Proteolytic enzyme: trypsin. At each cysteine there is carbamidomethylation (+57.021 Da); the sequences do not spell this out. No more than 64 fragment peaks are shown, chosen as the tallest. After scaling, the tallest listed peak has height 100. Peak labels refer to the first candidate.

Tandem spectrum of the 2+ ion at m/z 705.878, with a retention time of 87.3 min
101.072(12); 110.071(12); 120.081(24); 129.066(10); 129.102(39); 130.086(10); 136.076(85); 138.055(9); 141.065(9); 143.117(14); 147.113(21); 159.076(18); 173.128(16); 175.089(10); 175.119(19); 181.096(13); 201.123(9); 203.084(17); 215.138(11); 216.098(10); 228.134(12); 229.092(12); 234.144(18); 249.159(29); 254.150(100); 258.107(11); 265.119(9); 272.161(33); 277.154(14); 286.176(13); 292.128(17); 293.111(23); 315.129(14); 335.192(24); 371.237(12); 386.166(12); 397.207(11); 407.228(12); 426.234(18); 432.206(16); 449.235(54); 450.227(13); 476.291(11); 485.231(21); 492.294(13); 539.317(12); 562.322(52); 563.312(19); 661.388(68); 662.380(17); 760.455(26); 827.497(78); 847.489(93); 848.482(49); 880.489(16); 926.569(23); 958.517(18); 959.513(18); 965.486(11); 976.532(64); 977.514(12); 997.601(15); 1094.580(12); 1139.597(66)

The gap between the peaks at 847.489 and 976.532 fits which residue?
Difference 129.043, in line with glutamine (Q) with deamidation (residue mass 129.043).

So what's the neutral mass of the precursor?
1409.741 Da, found by subtracting 1.00728 from the m/z and multiplying the difference by 2.

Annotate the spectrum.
{"y1 +K": 147.113, "y2 +S": 234.144, "y3 +T": 335.192, "y4 +N": 449.235, "y5 +I": 562.322, "y6 +V": 661.388, "y7 +V": 760.455, "y8 +S": 847.489, "y9 +Q[Deamidated]": 976.532, "y10 +Y": 1139.597, "b2 +AS": 159.076, "b3 +I": 272.161, "y1-H2O": 129.102, "y1-NH3": 130.086, "y4-NH3": 432.206, "y9-H2O": 958.517, "y9-NH3": 959.513, "b2-H2O": 141.065, "b3-H2O": 254.150, "int. SI-CO": 173.128, "int. SI": 201.123, "int. NT": 216.098, "int. IN": 228.134, "int. IY-CO": 249.159, "int. YQ[Deamidated]-CO": 265.119, "int. IY": 277.154, "int. SVV": 286.176, "int. YQ[Deamidated]": 293.111, "imm. Y": 136.076}

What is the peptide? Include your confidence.
ASIYQ[Deamidated]SVVINTSK (very high, 98%)

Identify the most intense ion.
It is b3-H2O at m/z 254.150: the first 3 residues (ASI), charge 1+ after loss of water.